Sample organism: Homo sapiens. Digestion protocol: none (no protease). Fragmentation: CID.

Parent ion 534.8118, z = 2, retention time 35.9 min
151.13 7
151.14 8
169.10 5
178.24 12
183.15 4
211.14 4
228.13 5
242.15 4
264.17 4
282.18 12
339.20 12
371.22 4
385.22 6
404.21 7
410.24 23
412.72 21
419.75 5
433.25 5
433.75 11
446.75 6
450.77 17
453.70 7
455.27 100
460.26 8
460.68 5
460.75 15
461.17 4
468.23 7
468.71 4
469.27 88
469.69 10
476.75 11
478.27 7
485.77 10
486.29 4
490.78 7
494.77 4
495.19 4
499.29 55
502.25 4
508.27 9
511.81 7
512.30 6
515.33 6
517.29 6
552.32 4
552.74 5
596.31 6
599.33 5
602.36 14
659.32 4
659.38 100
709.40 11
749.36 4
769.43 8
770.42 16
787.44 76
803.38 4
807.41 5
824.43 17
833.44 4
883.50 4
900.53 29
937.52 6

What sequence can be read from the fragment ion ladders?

The precursor sits at m/z 534.8118 with charge 2+, so the neutral mass is 1067.609 Da.

We read the y series from the C-terminus, starting from water plus a proton (19.018):
y(n) 515.33: +496.31 = unidentified residues
y(n) 602.36: +87.03 = S
y(n) 659.38: +57.02 = G
y(n) 787.44: +128.06 = Q
y(n) 900.53: +113.09 = L/I
From the last y ion to the intact peptide (MH+): 168.09 = a gap that may be A + P (this step gives no order)

b series from the N-terminal end, starting value H+ (1.007):
b2 169.10: +168.09 = a gap that may be A + P (this step gives no order)
b3 282.18: +113.08 = L/I
b4 410.24: +128.06 = Q
b(n) 824.43: +414.19 = unidentified residues
b(n) 937.52: +113.09 = L/I
Subtracting water and the last b ion from MH+: 113.09 = L/I

Between the cleavages of b 824.43 and y 515.33, by the precursor mass: 270.14 = a gap that may be N + R (this step gives no order)

These singly charged ions give only part of the sequence: {168.09}LQGS{270.14}LL. Each L may be isoleucine.

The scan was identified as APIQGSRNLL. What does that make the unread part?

AP weighs 168.090, for the gap of 168.09.
RN weighs 270.144, for the gap of 270.14.
Its calculated mass is 1067.609 Da, and the precursor gives 1067.609.

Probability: 99%
Peak labels: 515.33 y4 | 602.36 y5 | 659.38 y6 | 787.44 y7 | 900.53 y8 | 450.77 y8²⁺ | 499.29 y9²⁺ | 169.10 b2 | 282.18 b3 | 410.24 b4 | 824.43 b8 | 412.72 b8²⁺ | 937.52 b9 | 469.27 b9²⁺ | 769.43 y7-H2O | 770.42 y7-NH3 | 385.22 y7-H2O²⁺ | 883.50 y8-NH3 | 490.78 y9-NH3²⁺ | 264.17 b3-H2O | 807.41 b8-NH3 | 404.21 b8-NH3²⁺ | 460.26 b9-H2O²⁺ | 460.75 b9-NH3²⁺ | 183.15 internal PI-CO | 211.14 internal PI | 228.13 internal NL | 242.15 internal IQ | 339.20 internal PIQ